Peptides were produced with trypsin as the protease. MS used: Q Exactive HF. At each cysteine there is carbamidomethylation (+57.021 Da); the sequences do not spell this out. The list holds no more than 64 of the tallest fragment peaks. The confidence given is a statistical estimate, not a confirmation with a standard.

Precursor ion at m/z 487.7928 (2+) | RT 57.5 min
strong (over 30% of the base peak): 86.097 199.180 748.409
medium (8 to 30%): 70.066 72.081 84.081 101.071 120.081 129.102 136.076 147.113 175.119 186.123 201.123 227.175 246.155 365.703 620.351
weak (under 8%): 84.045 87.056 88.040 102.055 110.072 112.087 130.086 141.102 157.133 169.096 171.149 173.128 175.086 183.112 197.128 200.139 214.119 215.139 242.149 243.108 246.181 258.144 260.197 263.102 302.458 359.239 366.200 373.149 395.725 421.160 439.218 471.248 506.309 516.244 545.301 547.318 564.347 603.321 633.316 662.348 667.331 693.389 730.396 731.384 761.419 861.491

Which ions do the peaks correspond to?
175.12 y(1) +R, 246.16 y(2) +A, 359.24 y(3) +L, 506.31 y(4) +F, 620.35 y(5) +N, 748.41 y(6) +Q, 861.49 y(7) +I, 227.18 b(2) +LI, 603.32 y(5)-NH3, 731.38 y(6)-NH3, 199.18 a(2), 242.15 internal IQ, 243.11 internal QN, 84.05 imm Q-NH3, 86.10 imm L/I, 87.06 imm N, 101.07 imm Q, 112.09 imm R-NH3, 120.08 imm F

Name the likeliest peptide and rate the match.
LIQNFLAR (secure)

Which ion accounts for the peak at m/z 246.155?
You are looking at y(2) at m/z 246.155, which corresponds to the last 2 residues (AR), charge 1+.